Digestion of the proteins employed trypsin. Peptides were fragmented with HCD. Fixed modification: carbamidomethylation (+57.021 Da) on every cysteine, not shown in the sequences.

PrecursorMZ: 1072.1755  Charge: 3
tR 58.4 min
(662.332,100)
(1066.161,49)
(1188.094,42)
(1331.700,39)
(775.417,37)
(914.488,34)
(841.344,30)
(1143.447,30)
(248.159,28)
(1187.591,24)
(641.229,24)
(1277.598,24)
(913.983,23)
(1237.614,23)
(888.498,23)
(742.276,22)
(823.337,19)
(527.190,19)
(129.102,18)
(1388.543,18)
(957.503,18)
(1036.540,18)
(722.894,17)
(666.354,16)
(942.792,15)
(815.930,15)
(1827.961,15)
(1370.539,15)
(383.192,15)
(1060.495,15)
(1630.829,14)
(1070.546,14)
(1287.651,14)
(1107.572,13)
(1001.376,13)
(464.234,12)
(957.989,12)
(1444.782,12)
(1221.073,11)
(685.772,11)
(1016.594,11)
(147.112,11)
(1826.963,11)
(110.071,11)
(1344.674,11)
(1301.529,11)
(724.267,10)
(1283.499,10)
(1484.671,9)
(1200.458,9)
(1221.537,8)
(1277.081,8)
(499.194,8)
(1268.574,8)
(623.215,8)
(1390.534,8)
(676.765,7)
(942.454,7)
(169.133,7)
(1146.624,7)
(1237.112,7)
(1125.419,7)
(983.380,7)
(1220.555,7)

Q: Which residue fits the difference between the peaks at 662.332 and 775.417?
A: The distance between the peaks is 113.085, which fits the residue mass of leucine or isoleucine (L/I), 113.084.

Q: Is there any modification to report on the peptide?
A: No.

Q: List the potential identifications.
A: EMEHNTVCAAGTSPVGEIGEEKILPTSETK, 99%

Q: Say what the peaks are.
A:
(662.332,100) y6+
(1066.161,49) precursor-H2O+++
(1188.094,42) y23++ 13C
(1331.700,39) y12+
(775.417,37) y7+
(914.488,34) y17++ 13C
(841.344,30) b7+
(1143.447,30) b10+
(248.159,28) y2+
(1187.591,24) y23++
(641.229,24) b5+
(1277.598,24) none
(913.983,23) y17++
(1237.614,23) none
(888.498,23) y8+
(742.276,22) b6+
(823.337,19) b7-H2O+
(527.190,19) b4+
(129.102,18) y1-H2O+
(1388.543,18) b13+
(957.503,18) y18++
(1036.540,18) y20++
(722.894,17) y13++
(666.354,16) y12++
(942.792,15) none
(815.930,15) y15++
(1827.961,15) y17+ 13C
(1370.539,15) b13-H2O+
(383.192,15) int PVGE
(1060.495,15) none
(1630.829,14) y15+
(1070.546,14) none
(1287.651,14) y25++
(1107.572,13) y22++
(1001.376,13) b8+
(464.234,12) y4+
(957.989,12) none
(1444.782,12) y13+
(1221.073,11) none
(685.772,11) b13-H2O++
(1016.594,11) y9+
(147.112,11) y1+
(1826.963,11) y17+
(110.071,11) imm H
(1344.674,11) y26++
(1301.529,11) b12+
(724.267,10) b6-H2O+
(1283.499,10) b12-H2O+
(1484.671,9) none
(1200.458,9) b11+
(1221.537,8) none
(1277.081,8) b24++
(499.194,8) a4+
(1268.574,8) b24-NH3++
(623.215,8) b5-H2O+
(1390.534,8) none
(676.765,7) none
(942.454,7) none
(169.133,7) none
(1146.624,7) none
(1237.112,7) y24++
(1125.419,7) none
(983.380,7) b8-H2O+
(1220.555,7) b23++

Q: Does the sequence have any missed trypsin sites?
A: The enzyme failed to cut after K22, giving a count of 1.